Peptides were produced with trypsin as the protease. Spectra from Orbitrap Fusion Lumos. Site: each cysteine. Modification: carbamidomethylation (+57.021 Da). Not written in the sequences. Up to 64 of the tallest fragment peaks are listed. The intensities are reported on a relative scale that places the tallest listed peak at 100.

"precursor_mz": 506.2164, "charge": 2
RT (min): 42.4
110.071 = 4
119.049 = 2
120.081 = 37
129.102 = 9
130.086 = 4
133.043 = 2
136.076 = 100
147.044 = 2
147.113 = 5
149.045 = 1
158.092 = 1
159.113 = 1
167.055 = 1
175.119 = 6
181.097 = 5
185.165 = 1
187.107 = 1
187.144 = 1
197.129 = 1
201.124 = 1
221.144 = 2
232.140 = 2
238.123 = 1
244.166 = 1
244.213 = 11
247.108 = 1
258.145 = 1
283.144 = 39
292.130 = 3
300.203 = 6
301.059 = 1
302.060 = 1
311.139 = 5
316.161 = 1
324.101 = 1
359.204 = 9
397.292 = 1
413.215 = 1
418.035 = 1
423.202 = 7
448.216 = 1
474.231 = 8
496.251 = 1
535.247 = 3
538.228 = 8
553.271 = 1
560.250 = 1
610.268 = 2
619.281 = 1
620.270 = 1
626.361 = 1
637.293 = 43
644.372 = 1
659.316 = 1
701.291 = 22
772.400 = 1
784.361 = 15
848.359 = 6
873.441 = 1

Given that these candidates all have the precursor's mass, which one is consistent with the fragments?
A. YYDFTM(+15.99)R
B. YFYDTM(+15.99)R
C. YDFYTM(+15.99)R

Choice B, YFYDTM(+15.99)R. Counting the matched b and y ions gives 3 for A, 6 for B and 3 for C.

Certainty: secure
Fragment annotation:
120.081  Imm-F
136.076  Imm-Y
158.092  y1-NH3+
175.119  y1+
283.144  a2+
311.139  b2+
359.204  y3-CH4SO+
423.202  y3+
474.231  y4-CH4SO+
538.228  y4+
637.293  y5-CH4SO+
701.291  y5+
784.361  y6-CH4SO+
848.359  y6+